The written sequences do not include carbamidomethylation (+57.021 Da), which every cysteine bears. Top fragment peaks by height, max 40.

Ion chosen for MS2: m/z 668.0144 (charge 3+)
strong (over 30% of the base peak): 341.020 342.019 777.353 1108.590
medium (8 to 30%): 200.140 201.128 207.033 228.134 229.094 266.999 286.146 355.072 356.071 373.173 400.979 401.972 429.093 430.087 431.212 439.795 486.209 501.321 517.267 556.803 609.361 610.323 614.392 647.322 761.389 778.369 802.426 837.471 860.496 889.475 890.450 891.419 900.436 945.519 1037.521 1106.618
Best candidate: NLKPVGPMQFLGDEETVK, 0.90
Formula: C89H144N22O28S
Precursor mass error: -1.4 ppm
What each peak is: y7 at 777.353 | y8 at 890.450 | y9 at 1037.521 | b2 at 228.134 | b8 at 837.471 | b10++ at 556.803 | a2 at 200.140

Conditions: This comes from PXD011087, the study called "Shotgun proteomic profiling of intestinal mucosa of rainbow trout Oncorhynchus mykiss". Sample: Oncorhynchus mykiss. Sample conditions: material: posterior intestinal mucosa; treatment: Yersinia ruckeri biotype 2 (A7959-11) bath exposure; time: 3 days post exposure; extract: FASP tryptic digest. Enzyme: trypsin. The mass spectrometer was TripleTOF 5600.